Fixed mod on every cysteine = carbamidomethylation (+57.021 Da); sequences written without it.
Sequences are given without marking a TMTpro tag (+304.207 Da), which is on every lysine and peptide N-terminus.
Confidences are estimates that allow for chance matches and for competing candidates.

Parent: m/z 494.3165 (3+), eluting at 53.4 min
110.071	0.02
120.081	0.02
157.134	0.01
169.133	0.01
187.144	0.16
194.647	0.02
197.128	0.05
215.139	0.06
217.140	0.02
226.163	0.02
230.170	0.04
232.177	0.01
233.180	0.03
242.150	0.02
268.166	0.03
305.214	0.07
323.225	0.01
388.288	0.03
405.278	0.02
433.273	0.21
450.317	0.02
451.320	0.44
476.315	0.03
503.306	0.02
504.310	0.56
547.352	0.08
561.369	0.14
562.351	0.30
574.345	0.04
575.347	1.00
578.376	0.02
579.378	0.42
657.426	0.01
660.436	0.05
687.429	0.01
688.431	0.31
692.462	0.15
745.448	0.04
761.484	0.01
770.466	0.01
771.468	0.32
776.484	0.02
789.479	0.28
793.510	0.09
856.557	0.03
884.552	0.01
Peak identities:
451.320: y1
226.163: y1^2
579.378: y2
692.462: y3
793.510: y4
433.273: b1
504.310: b2
575.347: b3
688.431: b4
789.479: b5
561.369: y2-H2O
562.351: y2-NH3
776.484: y4-NH3
771.468: b5-H2O
884.552: b6-H2O
405.278: a1
476.315: a2
547.352: a3
660.436: a4
761.484: a5
187.144: internal IT-CO
197.128: internal IT-H2O
215.139: internal IT
242.150: internal LQ
305.214: cleaved tag
Suggested sequence: QAAITLQK - near certain
Mods: only the fixed ones
Monoisotopic mass: 1479.9270 Da
Mass error: +0.4 ppm
Backbone bonds with an ion: 7 of 7
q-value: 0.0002
Precursor neutral mass: 1479.928 Da
Order not shown by the fragments: none

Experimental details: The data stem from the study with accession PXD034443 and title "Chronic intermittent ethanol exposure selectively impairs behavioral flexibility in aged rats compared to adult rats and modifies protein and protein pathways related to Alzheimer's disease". Sampled organism(s): Rattus norvegicus. Protein cleavage by trypsin. These spectra were measured on Q Exactive HF.